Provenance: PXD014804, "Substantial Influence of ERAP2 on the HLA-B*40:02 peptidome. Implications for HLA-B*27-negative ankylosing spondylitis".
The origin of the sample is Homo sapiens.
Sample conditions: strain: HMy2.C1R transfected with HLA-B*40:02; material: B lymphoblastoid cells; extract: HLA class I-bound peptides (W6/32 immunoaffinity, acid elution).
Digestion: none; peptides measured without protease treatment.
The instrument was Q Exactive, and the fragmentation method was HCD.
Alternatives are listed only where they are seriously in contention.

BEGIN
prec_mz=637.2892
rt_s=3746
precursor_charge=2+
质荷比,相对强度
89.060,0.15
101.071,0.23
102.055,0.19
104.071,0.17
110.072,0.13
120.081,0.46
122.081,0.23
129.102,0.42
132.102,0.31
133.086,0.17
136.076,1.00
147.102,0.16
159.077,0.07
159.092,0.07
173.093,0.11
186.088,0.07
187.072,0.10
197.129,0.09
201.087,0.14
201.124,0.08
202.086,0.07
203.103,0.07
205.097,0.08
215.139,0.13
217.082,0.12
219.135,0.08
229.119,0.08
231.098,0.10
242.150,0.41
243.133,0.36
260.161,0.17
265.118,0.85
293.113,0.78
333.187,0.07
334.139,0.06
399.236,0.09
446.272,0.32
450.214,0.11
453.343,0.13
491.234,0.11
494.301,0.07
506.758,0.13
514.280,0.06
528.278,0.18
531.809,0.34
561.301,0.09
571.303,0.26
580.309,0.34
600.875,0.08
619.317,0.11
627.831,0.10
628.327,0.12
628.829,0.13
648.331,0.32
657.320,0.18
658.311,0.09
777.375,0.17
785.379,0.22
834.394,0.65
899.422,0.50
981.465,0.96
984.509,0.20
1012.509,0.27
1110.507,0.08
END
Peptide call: YEFGESDLRSA
Est. probability: 99%
Not ruled out: none found
Mods: none; Share of listed intensity explained: 47%; Bonds covered: 8 of 10; Taxon: Homo sapiens
Marked peaks:
* 102.055 = immonium E
* 120.081 = immonium F
* 136.076 = immonium Y
* 159.077 = y2-H2O
* 187.072 = internal-GE
* 201.124 = internal-DL-CO
* 205.097 = internal-FG
* 217.082 = internal-ES
* 229.119 = internal-DL
* 265.118 = a2
* 293.113 = b2
* 333.187 = y3
* 334.139 = internal-EFG
* 446.272 = y4
* 491.234 = y9²⁺
* 561.301 = y5
* 648.331 = y6
* 777.375 = y7
* 834.394 = y8
* 981.465 = y9
* 1110.507 = y10